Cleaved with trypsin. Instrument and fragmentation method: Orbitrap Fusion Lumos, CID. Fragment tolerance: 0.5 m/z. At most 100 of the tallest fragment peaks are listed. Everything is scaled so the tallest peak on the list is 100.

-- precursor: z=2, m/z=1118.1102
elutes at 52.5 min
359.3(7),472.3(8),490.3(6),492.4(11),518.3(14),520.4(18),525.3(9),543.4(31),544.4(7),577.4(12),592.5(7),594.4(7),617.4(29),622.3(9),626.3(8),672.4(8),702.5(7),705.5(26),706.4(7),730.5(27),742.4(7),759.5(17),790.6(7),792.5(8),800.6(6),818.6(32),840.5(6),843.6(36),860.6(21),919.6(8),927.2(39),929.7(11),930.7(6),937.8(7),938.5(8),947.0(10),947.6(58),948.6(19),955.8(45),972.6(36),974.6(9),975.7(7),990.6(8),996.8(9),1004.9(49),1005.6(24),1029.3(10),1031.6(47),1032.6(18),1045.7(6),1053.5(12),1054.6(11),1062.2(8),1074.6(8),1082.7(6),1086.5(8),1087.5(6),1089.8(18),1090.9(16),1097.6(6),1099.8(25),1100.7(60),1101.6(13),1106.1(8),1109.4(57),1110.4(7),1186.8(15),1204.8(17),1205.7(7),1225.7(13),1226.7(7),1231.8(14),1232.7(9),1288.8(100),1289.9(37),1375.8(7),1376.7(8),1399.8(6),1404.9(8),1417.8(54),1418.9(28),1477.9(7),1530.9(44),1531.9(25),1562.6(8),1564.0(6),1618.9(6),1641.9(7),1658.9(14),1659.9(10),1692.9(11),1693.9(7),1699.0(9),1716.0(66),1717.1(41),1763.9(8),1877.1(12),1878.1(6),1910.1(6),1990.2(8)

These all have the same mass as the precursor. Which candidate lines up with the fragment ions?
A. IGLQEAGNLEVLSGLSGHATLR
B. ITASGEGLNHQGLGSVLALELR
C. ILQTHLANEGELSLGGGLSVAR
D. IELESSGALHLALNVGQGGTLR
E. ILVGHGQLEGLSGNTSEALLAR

ILVGHGQLEGLSGNTSEALLAR, listed as E.

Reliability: 99%
Labelled peaks: y13 at 1288.8; y17 at 1716.0; b11-NH3 or y11-H2O at 1100.7; b9 at 947.6; precursor-H2O++ at 1109.4; y14 at 1417.8; y20++ or b10 at 1004.9; y10 at 1031.6; y19++ at 955.8; y15 at 1530.9; y17 M+1 at 1717.1; y18++ at 927.2; y13 M+1 at 1289.9; y8-NH3 at 843.6; b8 at 818.6; y5 at 543.4; y14 M+1 at 1418.9; b7 at 705.5; y15 M+1 at 1531.9; y8 at 860.6; b9 M+1 at 948.6; b5 at 520.4; a11 at 1089.8; y10 M+1 at 1032.6; b12 at 1204.8; y7 at 759.5; b12-H2O at 1186.8; y16 at 1658.9; y12 at 1231.8; b19 at 1877.1; b6 at 577.4; a5 at 492.4; b9-H2O at 929.7; b17 at 1692.9; y16 M+1 at 1659.9; y9 at 974.6; y12 M+1 at 1232.7; y17-NH3 at 1699.0; b20 at 1990.2; y4 at 472.3; a9 at 919.6; y6 at 672.4; b18 at 1763.9; y5 M+1 at 544.4; a8 at 790.6; b17 M+1 at 1693.9; y3 at 359.3; y16-NH3 at 1641.9; b12 M+1 at 1205.7; y9 M+1 at 975.7; b14 at 1375.8; y7-NH3 at 742.4; b7 M+1 at 706.4; y19 at 1910.1; y14-H2O at 1399.8; b19 M+1 at 1878.1; b16 at 1564.0; b8-H2O at 800.6